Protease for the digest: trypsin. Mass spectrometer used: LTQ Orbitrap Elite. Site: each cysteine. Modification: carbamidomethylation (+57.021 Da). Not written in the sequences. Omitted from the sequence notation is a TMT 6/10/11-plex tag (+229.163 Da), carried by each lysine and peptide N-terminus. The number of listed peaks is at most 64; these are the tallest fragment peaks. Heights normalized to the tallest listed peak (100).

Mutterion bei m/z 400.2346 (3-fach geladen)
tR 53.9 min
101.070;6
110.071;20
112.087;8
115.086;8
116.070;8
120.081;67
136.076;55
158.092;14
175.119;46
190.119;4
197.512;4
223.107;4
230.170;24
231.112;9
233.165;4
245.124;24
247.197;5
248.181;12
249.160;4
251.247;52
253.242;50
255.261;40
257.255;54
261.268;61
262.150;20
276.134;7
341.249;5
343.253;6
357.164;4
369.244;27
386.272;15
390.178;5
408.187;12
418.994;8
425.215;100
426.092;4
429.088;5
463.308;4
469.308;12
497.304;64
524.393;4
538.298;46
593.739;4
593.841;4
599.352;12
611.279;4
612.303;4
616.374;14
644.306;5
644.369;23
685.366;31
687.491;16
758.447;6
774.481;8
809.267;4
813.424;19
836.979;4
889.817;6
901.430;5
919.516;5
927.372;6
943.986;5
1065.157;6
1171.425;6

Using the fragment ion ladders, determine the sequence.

A precursor at m/z 400.2346 with charge 3+ means a neutral mass of 1197.682 Da.

y ladder from the C-terminus, baseline water + proton = 19.018:
y1 175.119: +156.101 = R
y2 262.150: +87.031 = S
y3 425.215: +163.065 = Y
y4 538.298: +113.083 = L/I
y5 685.366: +147.068 = F
y6 813.424: +128.058 = Q
Intact peptide (MH+) less the final y ion: 385.27 = R with the terminal +229.16

b ions read from the N-terminal end; the starting point is a proton (1.007):
b1 386.272: +385.265 = R with the terminal +229.16
b 774.481: +388.209 = a stretch that the mass alone does not identify
Interval from the last b ion to the full peptide (MH+ less H2O): 406.20 = a stretch that the mass alone does not identify

The spectrum is assigned to RQFIYSR, calculated mass 1197.682 Da. Note that the steps do not separate L from I.

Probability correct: 99%
Peak labels: 425.215 is y3 | 120.081 is Imm-F | 497.304 is b2-NH3 | 136.076 is Imm-Y | 175.119 is y1 | 538.298 is y4 | 685.366 is y5 | 245.124 is y2-NH3 | 230.170 is whole tag | 644.369 is b3-NH3 | 262.150 is y2 | 813.424 is y6 | 386.272 is b1 | 158.092 is y1-NH3 | 408.187 is y3-NH3 | 774.481 is b4 | 112.087 is Imm-R-NH3 | 276.134 is int QF | 101.070 is Imm-Q